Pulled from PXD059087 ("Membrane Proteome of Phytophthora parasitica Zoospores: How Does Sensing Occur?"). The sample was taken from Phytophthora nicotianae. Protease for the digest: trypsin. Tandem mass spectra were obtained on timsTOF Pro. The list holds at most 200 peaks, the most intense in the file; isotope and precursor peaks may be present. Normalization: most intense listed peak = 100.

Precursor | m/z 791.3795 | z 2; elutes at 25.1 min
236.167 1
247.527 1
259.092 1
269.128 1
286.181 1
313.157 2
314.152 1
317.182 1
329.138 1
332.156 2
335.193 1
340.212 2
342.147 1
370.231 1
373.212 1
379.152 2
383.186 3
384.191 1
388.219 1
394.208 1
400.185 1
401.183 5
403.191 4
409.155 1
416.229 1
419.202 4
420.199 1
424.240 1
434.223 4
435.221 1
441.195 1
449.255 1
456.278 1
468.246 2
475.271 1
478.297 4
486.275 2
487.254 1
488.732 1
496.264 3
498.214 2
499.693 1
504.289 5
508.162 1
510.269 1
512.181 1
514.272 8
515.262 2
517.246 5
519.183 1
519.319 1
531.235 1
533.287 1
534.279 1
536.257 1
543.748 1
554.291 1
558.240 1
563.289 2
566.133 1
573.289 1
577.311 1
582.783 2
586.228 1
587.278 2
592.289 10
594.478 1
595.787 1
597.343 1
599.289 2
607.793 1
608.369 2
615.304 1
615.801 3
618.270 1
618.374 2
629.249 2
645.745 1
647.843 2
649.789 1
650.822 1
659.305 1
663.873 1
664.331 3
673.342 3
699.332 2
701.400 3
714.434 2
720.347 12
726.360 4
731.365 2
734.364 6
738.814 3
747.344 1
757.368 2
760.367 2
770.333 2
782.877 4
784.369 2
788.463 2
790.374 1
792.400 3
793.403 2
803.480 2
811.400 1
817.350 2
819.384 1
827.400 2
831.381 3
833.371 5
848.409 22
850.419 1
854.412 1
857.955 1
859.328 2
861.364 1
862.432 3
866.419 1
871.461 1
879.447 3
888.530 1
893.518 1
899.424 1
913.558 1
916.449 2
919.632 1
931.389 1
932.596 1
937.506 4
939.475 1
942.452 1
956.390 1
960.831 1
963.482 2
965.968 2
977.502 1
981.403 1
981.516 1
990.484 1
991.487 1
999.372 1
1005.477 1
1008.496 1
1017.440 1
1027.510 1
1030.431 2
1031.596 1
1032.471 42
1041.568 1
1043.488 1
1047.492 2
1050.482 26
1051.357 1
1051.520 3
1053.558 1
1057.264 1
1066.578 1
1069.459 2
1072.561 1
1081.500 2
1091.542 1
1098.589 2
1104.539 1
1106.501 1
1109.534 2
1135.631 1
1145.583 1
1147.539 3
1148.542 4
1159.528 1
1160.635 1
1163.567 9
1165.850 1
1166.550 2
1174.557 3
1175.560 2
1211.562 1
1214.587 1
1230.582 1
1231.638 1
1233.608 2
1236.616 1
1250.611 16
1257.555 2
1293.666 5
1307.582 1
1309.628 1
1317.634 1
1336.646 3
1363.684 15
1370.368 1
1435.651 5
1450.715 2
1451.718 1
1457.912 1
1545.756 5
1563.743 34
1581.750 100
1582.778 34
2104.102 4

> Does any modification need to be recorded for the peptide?
Yes. Modification(s): oxidation on W6 and carbamidomethylation on C11.

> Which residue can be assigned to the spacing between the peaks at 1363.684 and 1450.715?
The spacing comes out at 87.031. That corresponds to serine (S), residue mass 87.032.

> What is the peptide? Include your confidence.
1) MSLSLW(ox)QQGTC(cam)VR 0.90

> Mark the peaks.
b3-H2O (314.152) | b4-H2O (401.183) | b4 (419.202) | y3 (434.223) | b5-H2O (514.272) | y9-H2O^2 (573.289) | y5 (592.289) | y11-H2O^2 (673.342) | y6 (720.347) | b6 (734.364) | prec-NH3^2 (782.877) | y7-NH3 (831.381) | y7 (848.409) | b8 (990.484) | b8 iso1 (991.487) | y8-H2O (1032.471) | b9 (1047.492) | y8 (1050.482) | b10 (1148.542) | y9 (1163.567) | y10 (1250.611) | y11 (1363.684) | y12 (1450.715) | y12 iso1 (1451.718) | prec (1581.750)

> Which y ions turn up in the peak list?
y3, y5, y6, y7, y8, y9, y10, y11 and y12.